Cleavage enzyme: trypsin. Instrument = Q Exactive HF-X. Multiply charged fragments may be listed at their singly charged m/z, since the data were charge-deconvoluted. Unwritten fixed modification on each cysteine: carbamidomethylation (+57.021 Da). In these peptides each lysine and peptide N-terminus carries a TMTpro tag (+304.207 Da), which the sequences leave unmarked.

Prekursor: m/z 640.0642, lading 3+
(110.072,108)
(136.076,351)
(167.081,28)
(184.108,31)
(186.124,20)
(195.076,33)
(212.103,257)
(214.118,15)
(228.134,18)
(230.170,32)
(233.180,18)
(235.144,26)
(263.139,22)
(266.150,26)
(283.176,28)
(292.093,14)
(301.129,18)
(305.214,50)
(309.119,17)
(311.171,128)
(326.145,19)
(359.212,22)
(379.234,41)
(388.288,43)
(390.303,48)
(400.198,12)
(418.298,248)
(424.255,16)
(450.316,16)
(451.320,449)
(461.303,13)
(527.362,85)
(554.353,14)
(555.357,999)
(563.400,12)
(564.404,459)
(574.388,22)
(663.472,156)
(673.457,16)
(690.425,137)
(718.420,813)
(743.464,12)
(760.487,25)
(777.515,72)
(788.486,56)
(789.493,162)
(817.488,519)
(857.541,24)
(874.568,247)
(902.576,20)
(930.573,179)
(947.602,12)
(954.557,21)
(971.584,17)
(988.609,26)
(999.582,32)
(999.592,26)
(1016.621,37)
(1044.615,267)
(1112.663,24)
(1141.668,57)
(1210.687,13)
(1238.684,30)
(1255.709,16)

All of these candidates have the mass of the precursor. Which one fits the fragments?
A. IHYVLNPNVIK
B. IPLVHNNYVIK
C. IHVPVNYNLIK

A, i.e. IHYVLNPNVIK. Ion types: b and y; matched: 14 for A, 5 for B and 4 for C.

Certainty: very strong, 99%
Fragment annotation: imm H at 110.072, imm Y at 136.076, NP-28 internal at 184.108, NV-28 internal at 186.124, NP internal at 212.103, NV internal at 214.118, LN internal at 228.134, YV-28 internal at 235.144, YV internal at 263.139, HY internal at 301.129, intact tag at 305.214, PNV internal at 311.171, NPN internal at 326.145, a1 at 390.303, HYV internal at 400.198, b1 at 418.298, VLNP internal at 424.255, y1 at 451.320, a2 at 527.362, b2 at 555.357, y2 at 564.404, y3 at 663.472, a3 at 690.425, b3 at 718.420, y4-17 at 760.487, y4 at 777.515, a4 at 789.493, b4 at 817.488, y5-17 at 857.541, y5 at 874.568, a5 at 902.576, b5 at 930.573, y6-17 at 971.584, y6 at 988.609, a6 at 1016.621, b6 at 1044.615, b7 at 1141.668, b8-17 at 1238.684, b8 at 1255.709